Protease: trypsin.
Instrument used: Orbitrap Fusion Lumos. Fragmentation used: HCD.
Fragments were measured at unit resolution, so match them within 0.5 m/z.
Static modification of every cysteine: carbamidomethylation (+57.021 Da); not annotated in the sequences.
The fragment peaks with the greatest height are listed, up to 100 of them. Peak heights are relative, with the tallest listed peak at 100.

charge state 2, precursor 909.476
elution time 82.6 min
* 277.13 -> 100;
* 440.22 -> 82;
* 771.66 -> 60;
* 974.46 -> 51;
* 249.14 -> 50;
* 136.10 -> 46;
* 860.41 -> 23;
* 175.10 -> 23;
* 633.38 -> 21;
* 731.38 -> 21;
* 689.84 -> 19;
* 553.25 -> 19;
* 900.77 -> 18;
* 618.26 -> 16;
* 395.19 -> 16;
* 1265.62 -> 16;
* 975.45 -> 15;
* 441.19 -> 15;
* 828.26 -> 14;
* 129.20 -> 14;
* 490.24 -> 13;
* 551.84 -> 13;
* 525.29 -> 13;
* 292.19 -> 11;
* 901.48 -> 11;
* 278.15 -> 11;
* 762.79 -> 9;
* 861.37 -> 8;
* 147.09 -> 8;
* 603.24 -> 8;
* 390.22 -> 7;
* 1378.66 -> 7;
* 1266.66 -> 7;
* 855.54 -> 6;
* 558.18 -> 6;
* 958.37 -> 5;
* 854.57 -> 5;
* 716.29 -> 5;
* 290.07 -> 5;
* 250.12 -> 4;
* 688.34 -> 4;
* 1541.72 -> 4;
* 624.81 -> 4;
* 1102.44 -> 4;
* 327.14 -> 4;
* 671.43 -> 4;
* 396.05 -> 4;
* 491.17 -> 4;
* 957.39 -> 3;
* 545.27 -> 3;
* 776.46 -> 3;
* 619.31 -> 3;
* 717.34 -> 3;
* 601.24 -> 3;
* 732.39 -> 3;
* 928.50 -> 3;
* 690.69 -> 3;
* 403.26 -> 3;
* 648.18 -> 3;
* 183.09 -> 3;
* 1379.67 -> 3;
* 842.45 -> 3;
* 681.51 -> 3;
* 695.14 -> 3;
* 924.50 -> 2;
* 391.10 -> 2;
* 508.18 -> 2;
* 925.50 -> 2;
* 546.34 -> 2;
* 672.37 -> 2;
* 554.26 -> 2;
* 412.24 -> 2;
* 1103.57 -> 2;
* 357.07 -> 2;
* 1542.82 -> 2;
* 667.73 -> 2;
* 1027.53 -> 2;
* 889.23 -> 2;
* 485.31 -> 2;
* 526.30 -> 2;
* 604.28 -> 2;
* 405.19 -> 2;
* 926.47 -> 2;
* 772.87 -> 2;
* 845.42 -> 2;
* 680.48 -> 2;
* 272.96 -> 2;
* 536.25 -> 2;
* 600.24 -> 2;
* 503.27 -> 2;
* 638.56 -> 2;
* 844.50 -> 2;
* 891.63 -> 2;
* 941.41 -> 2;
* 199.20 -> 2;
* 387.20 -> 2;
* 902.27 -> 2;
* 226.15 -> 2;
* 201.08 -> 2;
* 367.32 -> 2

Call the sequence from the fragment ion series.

Taking the precursor at m/z 909.476 with its charge of 2+, we get a neutral mass of 1816.937 Da.

Starting from water plus a proton (19.018), the y series reads from the C-terminus:
y1 175.10: +156.08 = R
y2 290.07: +114.97 = D
y3 403.26: +113.19 = L/I
y4 490.24: +86.98 = S
y5 618.26: +128.02 = K/Q
y6 731.38: +113.12 = L/I
y7 860.41: +129.03 = E
y8 974.46: +114.05 = N
y10 1265.62: +291.16 = possibly C(+57.02) + M, or K/Q + Y
y11 1378.66: +113.04 = L/I
y12 1541.72: +163.06 = Y
Last y -> MH+ (whole peptide): 276.22 = possibly E + F, or E + M(+15.99), or L/I + Y

b series (read from the N-terminus; start 1.007, a proton):
b2 277.13: +276.12 = possibly E + F, or E + M(+15.99), or L/I + Y
b3 440.22: +163.09 = Y
b4 553.25: +113.03 = L/I
b5 716.29: +163.04 = Y
b6 844.50: +128.21 = K/Q
b7 958.37: +113.87 = N

From these steps alone: {276.12}YLY(K/Q)NEL(K/Q)SLDR. L stands for leucine or isoleucine, which have the same mass.

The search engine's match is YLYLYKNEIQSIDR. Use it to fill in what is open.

YL weighs 276.147, for the gap of 276.12.
Its calculated mass is 1816.936 Da, and the precursor gives 1816.937.

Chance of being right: 99%
Ion assignments: y1 = 175.10, a2 = 249.14, b2 = 277.13, y2 = 290.07, y3 = 403.26, a3 = 412.24, b3 = 440.22, b3 iso1 = 441.19, y4 = 490.24, y4 iso1 = 491.17, a4 = 525.29, y9++ = 551.84, b4 = 553.25, b4 iso1 = 554.26, y5-H2O = 600.24, y5-NH3 = 601.24, y5 = 618.26, y5 iso1 = 619.31, y10++ = 633.38, a5 = 688.34, y11++ = 689.84, b5 = 716.29, y6 = 731.38, y6 iso1 = 732.39, y12++ = 771.66, y13++ = 828.26, y7-H2O = 842.45, b6 = 844.50, y7 = 860.41, y7 iso1 = 861.37, prec-H2O++ = 900.77, b7-NH3 = 941.41, y8-NH3 = 957.39, b7 = 958.37, y8 = 974.46, y8 iso1 = 975.45, y10 = 1265.62, y10 iso1 = 1266.66, y11 = 1378.66, y11 iso1 = 1379.67, y12 = 1541.72, y12 iso1 = 1542.82